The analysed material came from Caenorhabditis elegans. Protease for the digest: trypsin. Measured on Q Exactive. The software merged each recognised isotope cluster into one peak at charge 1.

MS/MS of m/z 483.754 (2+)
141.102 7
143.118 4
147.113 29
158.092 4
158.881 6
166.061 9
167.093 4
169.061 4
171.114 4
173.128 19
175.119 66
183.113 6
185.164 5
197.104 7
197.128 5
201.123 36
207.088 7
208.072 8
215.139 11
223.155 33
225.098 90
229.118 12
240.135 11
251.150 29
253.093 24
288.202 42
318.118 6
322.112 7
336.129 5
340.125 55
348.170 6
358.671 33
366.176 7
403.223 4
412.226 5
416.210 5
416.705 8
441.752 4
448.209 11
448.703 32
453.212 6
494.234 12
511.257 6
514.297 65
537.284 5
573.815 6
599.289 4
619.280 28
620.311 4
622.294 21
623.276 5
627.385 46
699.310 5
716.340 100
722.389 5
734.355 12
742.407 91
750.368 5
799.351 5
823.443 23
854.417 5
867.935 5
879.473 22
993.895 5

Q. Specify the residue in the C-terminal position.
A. Arginine (R).

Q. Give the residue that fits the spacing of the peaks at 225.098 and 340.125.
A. A gap of 115.027 fits aspartate (D), residue mass 115.027.

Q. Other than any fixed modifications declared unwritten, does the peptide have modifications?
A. No, nothing to report.

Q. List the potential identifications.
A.
1) SHDIPELR: 99%

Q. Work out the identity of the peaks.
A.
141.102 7 ?
143.118 4 ?
147.113 29 ?
158.092 4 y1-NH3
158.881 6 ?
166.061 9 ?
167.093 4 ?
169.061 4 ?
171.114 4 ?
173.128 19 ?
175.119 66 y1
183.113 6 ?
185.164 5 ?
197.104 7 a2
197.128 5 ?
201.123 36 int DI-CO
207.088 7 b2-H2O
208.072 8 ?
215.139 11 ?
223.155 33 ?
225.098 90 b2
229.118 12 int DI
240.135 11 ?
251.150 29 ?
253.093 24 int HD
288.202 42 y2
318.118 6 ?
322.112 7 b3-H2O
336.129 5 ?
340.125 55 b3
348.170 6 ?
358.671 33 ?
366.176 7 int HDI
403.223 4 ?
412.226 5 ?
416.210 5 ?
416.705 8 ?
441.752 4 ?
448.209 11 ?
448.703 32 ?
453.212 6 b4
494.234 12 ?
511.257 6 ?
514.297 65 y4
537.284 5 ?
573.815 6 ?
599.289 4 ?
619.280 28 ?
620.311 4 ?
622.294 21 ?
623.276 5 ?
627.385 46 y5
699.310 5 ?
716.340 100 ?
722.389 5 ?
734.355 12 ?
742.407 91 y6
750.368 5 ?
799.351 5 ?
823.443 23 ?
854.417 5 ?
867.935 5 ?
879.473 22 y7
993.895 5 ?

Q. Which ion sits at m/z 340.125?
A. Ion b3 is the peak at m/z 340.125: the first 3 residues (SHD), charge 1+.

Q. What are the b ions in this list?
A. b2, b3 and b4.